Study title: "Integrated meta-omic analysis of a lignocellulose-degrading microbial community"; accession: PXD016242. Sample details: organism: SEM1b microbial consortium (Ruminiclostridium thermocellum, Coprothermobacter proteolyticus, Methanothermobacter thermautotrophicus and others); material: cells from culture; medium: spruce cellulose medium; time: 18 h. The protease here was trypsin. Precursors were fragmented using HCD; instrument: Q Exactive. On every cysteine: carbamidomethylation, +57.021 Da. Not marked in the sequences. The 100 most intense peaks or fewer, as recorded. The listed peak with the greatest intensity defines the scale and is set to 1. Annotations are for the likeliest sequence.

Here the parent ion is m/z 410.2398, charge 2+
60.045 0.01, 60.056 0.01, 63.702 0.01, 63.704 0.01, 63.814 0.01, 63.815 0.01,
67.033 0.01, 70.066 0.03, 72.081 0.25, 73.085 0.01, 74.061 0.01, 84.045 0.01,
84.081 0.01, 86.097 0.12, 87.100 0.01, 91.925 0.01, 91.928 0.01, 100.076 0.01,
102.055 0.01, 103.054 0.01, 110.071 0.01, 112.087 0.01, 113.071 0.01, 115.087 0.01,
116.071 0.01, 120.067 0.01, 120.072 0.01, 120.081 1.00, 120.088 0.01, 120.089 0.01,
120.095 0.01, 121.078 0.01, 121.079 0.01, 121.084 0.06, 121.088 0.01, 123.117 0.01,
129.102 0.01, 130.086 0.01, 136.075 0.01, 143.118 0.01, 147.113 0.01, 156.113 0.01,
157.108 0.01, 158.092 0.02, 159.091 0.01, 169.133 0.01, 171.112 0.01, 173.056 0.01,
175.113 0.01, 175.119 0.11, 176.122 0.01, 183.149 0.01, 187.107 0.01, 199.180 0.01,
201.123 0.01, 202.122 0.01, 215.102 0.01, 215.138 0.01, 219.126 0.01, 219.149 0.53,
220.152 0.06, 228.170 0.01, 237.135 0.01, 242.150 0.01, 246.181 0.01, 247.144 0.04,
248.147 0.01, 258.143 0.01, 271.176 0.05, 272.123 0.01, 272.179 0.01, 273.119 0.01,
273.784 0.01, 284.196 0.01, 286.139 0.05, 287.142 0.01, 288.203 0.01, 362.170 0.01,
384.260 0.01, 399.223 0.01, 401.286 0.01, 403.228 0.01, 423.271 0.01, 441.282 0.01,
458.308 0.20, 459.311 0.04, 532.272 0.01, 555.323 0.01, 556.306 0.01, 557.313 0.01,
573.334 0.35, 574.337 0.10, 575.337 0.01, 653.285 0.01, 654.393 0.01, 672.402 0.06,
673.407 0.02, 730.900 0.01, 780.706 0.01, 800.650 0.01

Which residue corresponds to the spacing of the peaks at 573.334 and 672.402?
Gap 99.068: valine (V), residue mass 99.068.

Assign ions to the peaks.
  175.119 y1 +R
  288.203 y2 +L
  401.286 y3 +L
  458.308 y4 +G
  573.334 y5 +D
  672.402 y6 +V
  247.144 b2 +FV
  362.170 b3 +D
  532.272 b5 +GL
  157.108 y1-H2O
  158.092 y1-NH3
  271.176 y2-NH3
  384.260 y3-NH3
  441.282 y4-NH3
  555.323 y5-H2O
  556.306 y5-NH3
  654.393 y6-H2O
  219.149 a2
  143.118 internal-GL-CO
  171.112 internal-GL
  173.056 internal-DG
  187.107 internal-VD-CO
  215.102 internal-VD
  272.123 internal-VDG
  284.196 internal-GLL
  286.139 internal-DGL
  399.223 internal-DGLL
  72.081 imm(V)
  86.097 imm(L/I)
  112.087 imm(R-NH3)
  120.081 imm(F)
  73.085 imm(V) isotope
  87.100 imm(L/I) isotope
  176.122 y1 isotope
  220.152 a2 isotope
  248.147 b2 isotope
  272.179 y2-NH3 isotope
  287.142 internal-DGL isotope
  459.311 y4 isotope
  557.313 y5-NH3 isotope
  574.337 y5 isotope
  575.337 y5 2nd isotope
  673.407 y6 isotope

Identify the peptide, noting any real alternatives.
FVDGLLR
Reliability: 99%